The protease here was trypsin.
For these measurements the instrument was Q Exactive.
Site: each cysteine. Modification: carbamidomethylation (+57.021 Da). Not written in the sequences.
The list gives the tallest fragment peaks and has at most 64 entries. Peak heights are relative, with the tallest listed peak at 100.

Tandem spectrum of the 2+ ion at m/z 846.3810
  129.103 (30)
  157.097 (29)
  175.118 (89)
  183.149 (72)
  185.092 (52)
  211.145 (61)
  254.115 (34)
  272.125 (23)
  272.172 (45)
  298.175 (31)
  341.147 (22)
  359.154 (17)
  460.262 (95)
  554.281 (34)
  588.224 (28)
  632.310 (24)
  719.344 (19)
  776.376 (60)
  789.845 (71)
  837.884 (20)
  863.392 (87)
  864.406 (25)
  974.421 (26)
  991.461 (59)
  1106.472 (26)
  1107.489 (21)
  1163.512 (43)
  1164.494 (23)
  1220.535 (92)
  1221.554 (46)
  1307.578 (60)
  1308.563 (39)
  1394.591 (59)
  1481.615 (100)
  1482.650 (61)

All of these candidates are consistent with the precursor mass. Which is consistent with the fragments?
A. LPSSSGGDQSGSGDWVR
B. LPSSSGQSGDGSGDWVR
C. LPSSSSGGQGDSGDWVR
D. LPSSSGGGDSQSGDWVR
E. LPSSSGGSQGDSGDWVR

Answer: A
Looking at matched b and y ions, we get 16 for A, 13 for B, 11 for C, 13 for D and 13 for E.

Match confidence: secure, 99%
Peak annotations: 1481.615 = y15 | 460.262 = y3 | 1220.535 = y12 | 175.118 = y1 | 863.392 = y8 | 183.149 = a2 | 789.845 = y16^2+ | 211.145 = b2 | 776.376 = y7 | 1307.578 = y13 | 1394.591 = y14 | 991.461 = y9 | 185.092 = internal PS | 1163.512 = y11 | 254.115 = internal PSS-H2O | 298.175 = b3 | 157.097 = internal PS-CO | 974.421 = y9-NH3 | 1106.472 = y10 | 632.310 = y5 | 272.125 = internal PSS | 837.884 = precursor-NH3^2+ | 719.344 = y6 | 359.154 = internal PSSS